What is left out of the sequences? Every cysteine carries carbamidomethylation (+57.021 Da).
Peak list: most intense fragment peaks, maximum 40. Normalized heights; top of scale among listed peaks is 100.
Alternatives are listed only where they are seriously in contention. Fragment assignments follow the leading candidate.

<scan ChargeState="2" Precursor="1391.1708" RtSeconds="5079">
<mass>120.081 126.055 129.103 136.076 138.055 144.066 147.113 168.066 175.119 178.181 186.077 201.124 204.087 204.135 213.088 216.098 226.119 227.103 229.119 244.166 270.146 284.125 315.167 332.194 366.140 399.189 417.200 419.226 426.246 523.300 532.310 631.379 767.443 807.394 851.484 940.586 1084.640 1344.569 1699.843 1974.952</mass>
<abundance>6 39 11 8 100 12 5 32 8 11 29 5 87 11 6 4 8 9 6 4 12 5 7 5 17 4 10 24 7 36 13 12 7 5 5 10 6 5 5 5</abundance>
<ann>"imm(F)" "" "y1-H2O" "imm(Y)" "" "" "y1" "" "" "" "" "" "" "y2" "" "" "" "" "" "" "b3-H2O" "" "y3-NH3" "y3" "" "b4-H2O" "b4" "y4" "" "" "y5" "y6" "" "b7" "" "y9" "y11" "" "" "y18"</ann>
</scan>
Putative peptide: STVEYNIFEGMECHGSPLVVISQGK
Assignment confidence: 0.90
Elemental formula: C121H189N31O40S2 | Theoretical neutral mass: 2780.3150 Da | Intensity explained: 26% | Bond coverage: 10 of 24 | Protein: Dihydropyrimidinase-related protein 1 (Crmp1, P97427) | Position in protein: 427-451 | Organism: Mus musculus | Neutral mass: 2780.327 Da

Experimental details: Experimental condition: organism: Mus musculus; material: brain; treatment: untreated; extract: MAX glycopeptide enrichment. Proteolysis was carried out with trypsin. Spectra from Orbitrap Fusion Lumos, fragmentation method HCD.